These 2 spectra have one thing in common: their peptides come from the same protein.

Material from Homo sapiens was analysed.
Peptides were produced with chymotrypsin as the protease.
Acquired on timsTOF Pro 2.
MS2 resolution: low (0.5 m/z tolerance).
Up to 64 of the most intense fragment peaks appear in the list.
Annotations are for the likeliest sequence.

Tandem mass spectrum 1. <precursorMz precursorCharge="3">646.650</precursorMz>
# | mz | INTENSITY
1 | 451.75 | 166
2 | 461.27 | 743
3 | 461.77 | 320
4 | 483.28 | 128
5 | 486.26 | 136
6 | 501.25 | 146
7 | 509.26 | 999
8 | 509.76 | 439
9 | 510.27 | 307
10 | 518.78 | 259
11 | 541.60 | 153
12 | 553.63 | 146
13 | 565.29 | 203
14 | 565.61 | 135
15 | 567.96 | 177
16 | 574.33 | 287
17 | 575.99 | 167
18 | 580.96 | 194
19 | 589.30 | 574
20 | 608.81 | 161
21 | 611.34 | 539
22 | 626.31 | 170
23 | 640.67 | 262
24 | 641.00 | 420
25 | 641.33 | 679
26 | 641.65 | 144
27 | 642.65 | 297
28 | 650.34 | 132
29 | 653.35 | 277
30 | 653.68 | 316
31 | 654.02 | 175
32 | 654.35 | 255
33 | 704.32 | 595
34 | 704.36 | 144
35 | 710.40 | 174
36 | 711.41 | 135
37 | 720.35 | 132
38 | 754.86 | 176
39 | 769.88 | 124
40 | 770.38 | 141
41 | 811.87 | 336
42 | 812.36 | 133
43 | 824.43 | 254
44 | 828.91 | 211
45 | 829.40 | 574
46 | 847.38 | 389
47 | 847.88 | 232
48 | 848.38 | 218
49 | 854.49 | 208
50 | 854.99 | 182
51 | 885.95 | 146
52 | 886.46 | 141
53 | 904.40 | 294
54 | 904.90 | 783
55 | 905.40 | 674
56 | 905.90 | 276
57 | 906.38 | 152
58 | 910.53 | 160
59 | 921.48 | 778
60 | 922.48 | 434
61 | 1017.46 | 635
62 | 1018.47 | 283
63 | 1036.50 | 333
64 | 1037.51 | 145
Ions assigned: 451.75: b8(2+) | 461.27: y8(2+) | 483.28: y4 | 509.26: b9(2+) | 518.78: y9(2+) | 574.33: b5 | 611.34: y5 | 641.00: prec-H2O(3+) | 710.40: y6 | 824.43: y7 | 904.40: b16(2+) or y8-NH3 | 905.40: y16(2+) | 921.48: y8 | 922.48: y8 isotope | 1017.46: b9 | 1018.47: b9 isotope | 1036.50: y9 | 1037.51: y9 isotope
Possible identities:
- KAKMDAEQDPNVQVDHL: confident, 99%

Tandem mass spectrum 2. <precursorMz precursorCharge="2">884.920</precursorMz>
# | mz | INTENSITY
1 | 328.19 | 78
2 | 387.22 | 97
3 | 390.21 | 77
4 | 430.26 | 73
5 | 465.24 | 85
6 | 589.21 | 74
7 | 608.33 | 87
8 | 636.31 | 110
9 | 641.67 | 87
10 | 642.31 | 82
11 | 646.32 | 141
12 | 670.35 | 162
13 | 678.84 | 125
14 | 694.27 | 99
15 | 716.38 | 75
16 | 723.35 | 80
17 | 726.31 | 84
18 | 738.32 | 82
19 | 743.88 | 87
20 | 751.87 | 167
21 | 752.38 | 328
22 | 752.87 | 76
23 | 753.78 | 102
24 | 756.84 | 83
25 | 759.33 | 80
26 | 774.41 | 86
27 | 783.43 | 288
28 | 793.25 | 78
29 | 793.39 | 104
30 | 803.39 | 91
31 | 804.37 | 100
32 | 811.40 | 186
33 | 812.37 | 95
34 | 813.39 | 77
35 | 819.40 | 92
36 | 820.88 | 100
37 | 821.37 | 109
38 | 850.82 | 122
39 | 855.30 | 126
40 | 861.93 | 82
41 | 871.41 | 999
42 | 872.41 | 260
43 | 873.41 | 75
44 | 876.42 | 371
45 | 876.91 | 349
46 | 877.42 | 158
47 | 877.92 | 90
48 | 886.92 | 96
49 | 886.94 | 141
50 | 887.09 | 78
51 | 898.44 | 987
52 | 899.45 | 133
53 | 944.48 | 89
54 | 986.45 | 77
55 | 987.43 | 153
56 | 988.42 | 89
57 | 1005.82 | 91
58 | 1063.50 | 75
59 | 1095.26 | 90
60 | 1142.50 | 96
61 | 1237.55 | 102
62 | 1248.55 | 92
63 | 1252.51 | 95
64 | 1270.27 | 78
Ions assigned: 387.22: b3-NH3 | 642.31: a5 | 646.32: y5 | 670.35: b5 | 756.84: y12(2+) | 774.41: y6 | 783.43: b6 | 820.88: y13(2+) | 871.41: y7 | 872.41: y7 isotope | 898.44: b7 | 899.45: b7 isotope | 986.45: y8 | 1237.55: b10
Possible identities:
- KQFEHLDPQNQHTF: confident, 99%

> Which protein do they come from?
Nucleobindin-1 (NUCB1, Q02818).

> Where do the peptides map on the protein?
KAKMDAEQDPNVQVDHL (116-132), KQFEHLDPQNQHTF (136-149).

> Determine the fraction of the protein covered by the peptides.
31/461 residues (7%).